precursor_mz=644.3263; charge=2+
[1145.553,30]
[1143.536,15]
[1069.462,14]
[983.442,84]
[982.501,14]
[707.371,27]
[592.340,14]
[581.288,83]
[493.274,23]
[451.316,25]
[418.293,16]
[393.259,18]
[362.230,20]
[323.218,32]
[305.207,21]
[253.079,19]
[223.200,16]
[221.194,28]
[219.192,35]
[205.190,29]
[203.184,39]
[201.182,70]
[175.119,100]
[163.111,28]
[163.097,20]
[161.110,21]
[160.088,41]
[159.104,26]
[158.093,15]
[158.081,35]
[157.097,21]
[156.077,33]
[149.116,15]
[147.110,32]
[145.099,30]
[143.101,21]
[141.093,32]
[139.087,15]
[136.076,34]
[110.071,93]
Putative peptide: (+304.21)-GMVDC(+57.02)FVR
ID confidence: confident, 99%
Monoisotopic mass: 1286.6418 Da
Error: -2.9 ppm
Matched intensity: 22%
Bond coverage: 5 of 7
Precursor neutral mass: 1286.638 Da
Peak identities:
| m/z | ion |
|---|---|
| 158.093 | y1-NH3 |
| 175.119 | y1 |
| 362.230 | b1 |
| 493.274 | b2 |
| 581.288 | y4 |
| 592.340 | b3 |
| 707.371 | b4 |

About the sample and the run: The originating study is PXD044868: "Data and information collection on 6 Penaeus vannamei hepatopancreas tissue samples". Taxon: Penaeus vannamei. Protease: trypsin. The spectra were recorded on Q Exactive HF.